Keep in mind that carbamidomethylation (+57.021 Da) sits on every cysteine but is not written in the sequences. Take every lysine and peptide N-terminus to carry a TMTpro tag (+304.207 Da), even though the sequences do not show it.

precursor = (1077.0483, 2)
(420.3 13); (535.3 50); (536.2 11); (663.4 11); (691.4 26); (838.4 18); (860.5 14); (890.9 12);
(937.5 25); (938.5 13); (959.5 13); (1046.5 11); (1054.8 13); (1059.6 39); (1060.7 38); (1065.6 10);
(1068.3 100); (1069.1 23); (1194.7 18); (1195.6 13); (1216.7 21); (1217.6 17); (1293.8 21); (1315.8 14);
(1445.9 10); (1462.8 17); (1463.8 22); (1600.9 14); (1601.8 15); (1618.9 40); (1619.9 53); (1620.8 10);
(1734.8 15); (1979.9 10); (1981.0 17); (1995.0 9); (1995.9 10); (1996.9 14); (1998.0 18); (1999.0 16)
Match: DDGVFVQEVTQNSP(ox)AAR [likely, 65%]
Peak identities: b1 420.3 | b2 535.3 | b2 isotope 536.2 | a4 663.4 | b4 691.4 | b5 838.4 | y8 860.5 | b6 937.5 | b6 isotope 938.5 | y9 959.5 | b7 1065.6 | p-H2O²⁺ 1068.3 | b8 1194.7 | b8 isotope 1195.6 | y11 1216.7 | y11 isotope 1217.6 | b9 1293.8 | y12 1315.8 | y13 1462.8 | y15-H2O 1600.9 | y15-NH3 1601.8 | y15 1618.9 | b12-NH3 1619.9 | b12-NH3 isotope 1620.8

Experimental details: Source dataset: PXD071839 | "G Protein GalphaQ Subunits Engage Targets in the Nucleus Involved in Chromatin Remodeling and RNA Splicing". Sample origin: Homo sapiens. Sample details: strain: HEK293A; material: cells; extract: streptavidin pulldown of biotinylated proteins; multiplexed conditions: Galphaq(Q209L)-TurboID, Galphaq(wild type)-TurboID, TurboID-CaaX control. The sample was digested using trypsin. Peptides were fragmented with CID and the spectra were recorded on Orbitrap Fusion. Fragment masses are of low resolution, good to about 0.5 m/z.